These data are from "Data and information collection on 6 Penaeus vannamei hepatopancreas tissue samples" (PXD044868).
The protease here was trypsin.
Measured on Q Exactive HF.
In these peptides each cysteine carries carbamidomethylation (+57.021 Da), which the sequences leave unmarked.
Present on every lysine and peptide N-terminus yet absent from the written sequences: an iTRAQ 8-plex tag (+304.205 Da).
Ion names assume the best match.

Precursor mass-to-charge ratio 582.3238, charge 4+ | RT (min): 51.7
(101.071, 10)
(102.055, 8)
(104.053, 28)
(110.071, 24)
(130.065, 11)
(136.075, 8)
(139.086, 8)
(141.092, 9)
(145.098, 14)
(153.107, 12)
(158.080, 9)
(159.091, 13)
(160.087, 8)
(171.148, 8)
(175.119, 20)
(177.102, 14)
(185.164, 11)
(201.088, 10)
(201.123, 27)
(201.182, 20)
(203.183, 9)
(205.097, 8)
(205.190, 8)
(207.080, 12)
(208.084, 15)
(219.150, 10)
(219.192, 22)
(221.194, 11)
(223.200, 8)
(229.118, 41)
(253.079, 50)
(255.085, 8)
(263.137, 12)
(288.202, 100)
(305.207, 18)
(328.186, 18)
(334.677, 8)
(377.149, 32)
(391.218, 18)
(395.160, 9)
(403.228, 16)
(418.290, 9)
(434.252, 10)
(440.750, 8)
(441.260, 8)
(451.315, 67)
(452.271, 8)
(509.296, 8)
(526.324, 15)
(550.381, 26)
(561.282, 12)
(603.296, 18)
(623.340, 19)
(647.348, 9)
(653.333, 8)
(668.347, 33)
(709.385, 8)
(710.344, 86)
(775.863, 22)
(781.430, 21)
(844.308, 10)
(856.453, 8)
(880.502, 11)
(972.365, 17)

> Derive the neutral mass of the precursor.
Applying (m/z − 1.00728) × 4 yields 2325.266 Da.

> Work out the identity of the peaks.
710.344 b9^2, 451.315 y1, 104.053 imm. M, 550.381 y2, 110.071 imm. H, 775.863 b10^2, 603.296 b7^2, 101.071 imm. Q, 434.252 b1, 709.385 b3, 102.055 imm. E, 856.453 b4

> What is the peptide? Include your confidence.
EFQFPDHVDMILVK, 0.99

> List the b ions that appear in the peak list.
b1, b3, b4, b7, b9 and b10.

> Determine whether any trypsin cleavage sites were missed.
The peptide contains none.

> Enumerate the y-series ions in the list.
y1 and y2.

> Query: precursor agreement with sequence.
+0.4 ppm, based on a calculated m/z of 582.3236.